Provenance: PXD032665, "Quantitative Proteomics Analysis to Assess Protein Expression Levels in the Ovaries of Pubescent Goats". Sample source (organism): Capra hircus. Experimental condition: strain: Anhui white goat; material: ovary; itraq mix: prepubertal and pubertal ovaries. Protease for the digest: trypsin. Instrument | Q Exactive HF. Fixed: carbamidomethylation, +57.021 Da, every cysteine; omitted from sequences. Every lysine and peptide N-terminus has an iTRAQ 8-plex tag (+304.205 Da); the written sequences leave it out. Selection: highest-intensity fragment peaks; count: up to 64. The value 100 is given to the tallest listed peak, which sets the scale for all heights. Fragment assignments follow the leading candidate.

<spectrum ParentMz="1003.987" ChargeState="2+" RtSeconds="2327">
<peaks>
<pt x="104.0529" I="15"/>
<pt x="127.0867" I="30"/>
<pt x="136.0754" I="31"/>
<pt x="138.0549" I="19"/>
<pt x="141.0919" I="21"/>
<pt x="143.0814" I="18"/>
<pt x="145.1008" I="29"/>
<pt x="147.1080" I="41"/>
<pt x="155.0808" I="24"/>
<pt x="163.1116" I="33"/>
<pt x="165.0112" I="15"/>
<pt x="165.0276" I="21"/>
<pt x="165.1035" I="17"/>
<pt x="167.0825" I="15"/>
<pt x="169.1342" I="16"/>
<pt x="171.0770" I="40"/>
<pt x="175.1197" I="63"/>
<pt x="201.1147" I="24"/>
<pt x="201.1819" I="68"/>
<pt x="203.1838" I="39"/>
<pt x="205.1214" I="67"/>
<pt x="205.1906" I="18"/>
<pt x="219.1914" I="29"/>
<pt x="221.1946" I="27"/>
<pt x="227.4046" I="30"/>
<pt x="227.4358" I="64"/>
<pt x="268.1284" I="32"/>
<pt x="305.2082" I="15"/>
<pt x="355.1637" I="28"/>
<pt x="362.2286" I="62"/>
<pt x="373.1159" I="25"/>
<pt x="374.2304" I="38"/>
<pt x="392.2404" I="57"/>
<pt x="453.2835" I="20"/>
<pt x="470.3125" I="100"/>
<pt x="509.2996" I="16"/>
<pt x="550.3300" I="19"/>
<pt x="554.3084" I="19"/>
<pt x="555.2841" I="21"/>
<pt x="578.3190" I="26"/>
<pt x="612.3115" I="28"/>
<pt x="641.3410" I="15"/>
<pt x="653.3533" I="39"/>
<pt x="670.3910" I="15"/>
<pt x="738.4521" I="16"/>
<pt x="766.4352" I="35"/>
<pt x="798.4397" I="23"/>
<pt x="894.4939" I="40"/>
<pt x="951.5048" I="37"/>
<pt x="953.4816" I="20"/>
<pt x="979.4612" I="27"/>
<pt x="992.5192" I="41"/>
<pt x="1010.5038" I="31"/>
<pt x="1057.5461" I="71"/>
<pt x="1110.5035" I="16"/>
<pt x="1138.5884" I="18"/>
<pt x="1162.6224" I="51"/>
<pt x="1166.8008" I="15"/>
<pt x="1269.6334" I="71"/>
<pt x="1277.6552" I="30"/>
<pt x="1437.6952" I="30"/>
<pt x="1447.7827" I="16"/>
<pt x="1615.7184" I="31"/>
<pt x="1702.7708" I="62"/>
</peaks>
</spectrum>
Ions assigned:
* 175.1197 = y1
* 470.3125 = y4
* 670.3910 = y6
* 798.4397 = y7
* 1057.5461 = y9
* 1269.6334 = y11
* 1615.7184 = y13
* 392.2404 = b1
* 578.3190 = b2
* 453.2835 = y4-NH3
* 653.3533 = y6-NH3
* 550.3300 = a2
* 373.1159 = CPD internal
Proposed peptides:
- SWCPDCVQAEPVVR [near certain]
PTMs: only the fixed ones; Formula: C79[13C]7H135N24[15N]O26S2; Matched intensity: 27%; Cleavages seen: 8 of 13; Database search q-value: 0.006; Neutral mass: 2005.959 Da